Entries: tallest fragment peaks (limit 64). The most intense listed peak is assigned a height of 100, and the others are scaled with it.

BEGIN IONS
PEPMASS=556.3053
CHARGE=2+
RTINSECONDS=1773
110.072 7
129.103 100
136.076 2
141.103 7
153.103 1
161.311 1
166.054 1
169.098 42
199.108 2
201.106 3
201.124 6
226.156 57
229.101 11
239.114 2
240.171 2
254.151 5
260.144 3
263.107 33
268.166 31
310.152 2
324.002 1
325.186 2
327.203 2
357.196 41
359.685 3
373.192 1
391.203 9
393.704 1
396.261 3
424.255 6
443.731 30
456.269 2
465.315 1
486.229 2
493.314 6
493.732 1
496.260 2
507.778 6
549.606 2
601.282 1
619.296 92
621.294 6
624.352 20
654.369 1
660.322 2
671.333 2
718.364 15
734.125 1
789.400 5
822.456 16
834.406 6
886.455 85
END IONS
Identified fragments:
* 141.103 = internal-PA-CO
* 166.054 = y1
* 169.098 = internal-PA
* 199.108 = y2-CH4SO
* 201.106 = internal-PM-CO
* 226.156 = b2
* 229.101 = internal-PM
* 260.144 = internal-MK
* 263.107 = y2
* 268.166 = internal-PAV
* 310.152 = y5^2
* 327.203 = y3-CH4SO
* 357.196 = internal-PMK
* 359.685 = y6^2
* 373.192 = y3-H2O
* 391.203 = y3
* 396.261 = internal-KPAV
* 443.731 = y8^2
* 493.314 = b5
* 496.260 = internal-PAVPM
* 507.778 = y9^2
* 619.296 = y5
* 624.352 = internal-PAVPMK
* 654.369 = y6-CH4SO
* 718.364 = y6
* 789.400 = y7
* 822.456 = y8-CH4SO
* 886.455 = y8
Assignment: PKPAVPMKPM[Oxidation]
Estimated probability: 0.99
Modifications: oxidation on M10
Elemental formula: C50H86N12O12S2
Precursor mass error: +2.8 ppm
Intensity explained: 77%
Bond coverage: 8 of 9
From protein: Neuronal-specific septin-3 (SEPTIN3, Q9UH03)
Protein positions: 23-32
Neutral mass: 1110.596 Da
Order not fixed by the main ion series: P6-M7

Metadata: Sample species: Homo sapiens. Ions fragmented via HCD.